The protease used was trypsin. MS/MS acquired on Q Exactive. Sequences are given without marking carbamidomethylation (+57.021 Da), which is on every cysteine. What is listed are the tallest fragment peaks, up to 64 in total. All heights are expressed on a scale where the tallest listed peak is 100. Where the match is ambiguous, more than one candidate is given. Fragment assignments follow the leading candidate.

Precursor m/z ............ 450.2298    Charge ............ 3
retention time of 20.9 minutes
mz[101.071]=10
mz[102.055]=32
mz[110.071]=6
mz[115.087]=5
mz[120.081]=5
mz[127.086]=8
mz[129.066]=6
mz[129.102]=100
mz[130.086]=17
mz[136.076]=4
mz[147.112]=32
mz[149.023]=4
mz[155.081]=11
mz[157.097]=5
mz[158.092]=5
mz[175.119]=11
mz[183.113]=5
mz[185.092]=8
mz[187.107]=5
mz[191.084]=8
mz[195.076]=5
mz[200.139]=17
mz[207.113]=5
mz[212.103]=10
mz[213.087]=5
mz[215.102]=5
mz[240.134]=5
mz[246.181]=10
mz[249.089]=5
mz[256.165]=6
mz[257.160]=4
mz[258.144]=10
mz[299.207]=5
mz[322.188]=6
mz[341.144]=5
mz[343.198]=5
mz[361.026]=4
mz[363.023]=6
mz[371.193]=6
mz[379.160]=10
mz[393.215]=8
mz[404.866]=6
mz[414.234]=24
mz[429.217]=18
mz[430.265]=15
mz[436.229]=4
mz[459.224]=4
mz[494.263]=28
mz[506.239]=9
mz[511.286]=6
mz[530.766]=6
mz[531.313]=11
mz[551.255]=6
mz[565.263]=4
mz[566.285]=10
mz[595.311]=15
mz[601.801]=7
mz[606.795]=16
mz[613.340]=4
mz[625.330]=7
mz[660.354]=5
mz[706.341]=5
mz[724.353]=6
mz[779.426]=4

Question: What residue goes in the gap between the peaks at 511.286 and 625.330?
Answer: Difference 114.044, in line with asparagine (N) (residue mass 114.043).

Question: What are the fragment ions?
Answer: 147.112 [y_1 +K], 246.181 [y_2 +V], 393.215 [y_3 +M(+15.99)], 494.263 [y_4 +T], 595.311 [y_5 +T], 724.353 [y_6 +E], 200.139 [b_2 +AK], 299.207 [b_3 +V], 414.234 [b_4 +D], 511.286 [b_5 +P], 625.330 [b_6 +N], 129.102 [y_1-H2O], 130.086 [y_1-NH3], 430.265 [y_4-CH4SO], 531.313 [y_5-CH4SO], 660.354 [y_6-CH4SO], 706.341 [y_6-H2O], 459.224 [y_8-H2O^2], 183.113 [b_2-NH3], 341.144 [internal PNE], 343.198 [internal KVD], 102.055 [Imm-E]

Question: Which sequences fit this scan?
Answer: AKVDPNETTM(+15.99)VK - 0.99

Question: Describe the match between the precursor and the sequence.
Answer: Calculated m/z 450.2307 implies an error of -2.1 ppm.